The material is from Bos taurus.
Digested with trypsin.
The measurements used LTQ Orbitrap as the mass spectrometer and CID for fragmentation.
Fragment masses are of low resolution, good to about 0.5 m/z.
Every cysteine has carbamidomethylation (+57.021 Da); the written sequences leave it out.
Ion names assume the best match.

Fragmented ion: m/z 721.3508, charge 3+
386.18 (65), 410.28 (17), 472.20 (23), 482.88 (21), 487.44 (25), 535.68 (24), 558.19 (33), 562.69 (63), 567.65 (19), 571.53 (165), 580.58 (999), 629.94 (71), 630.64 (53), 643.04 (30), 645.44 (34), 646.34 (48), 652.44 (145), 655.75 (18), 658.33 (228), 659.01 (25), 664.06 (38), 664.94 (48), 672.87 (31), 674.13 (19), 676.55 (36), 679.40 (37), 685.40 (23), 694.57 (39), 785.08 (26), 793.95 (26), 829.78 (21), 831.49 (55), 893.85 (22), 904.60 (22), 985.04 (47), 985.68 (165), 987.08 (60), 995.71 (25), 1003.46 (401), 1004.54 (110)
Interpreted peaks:
y(4): 386.18
y(5): 487.44
y(6): 558.19
y(12)-18^2: 571.53
y(12)^2: 580.58
y(13)^2: 629.94
y(7): 645.44
y(20)^2: 995.71
b(10): 1003.46
b(10)+i: 1004.54
ID: ATPGMEESTVPTTQSSATPAAK (90%)
PTMs: none; Elemental formula: C89H148N24O36S; Intensity explained: 57%; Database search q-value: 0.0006; Species: Bos taurus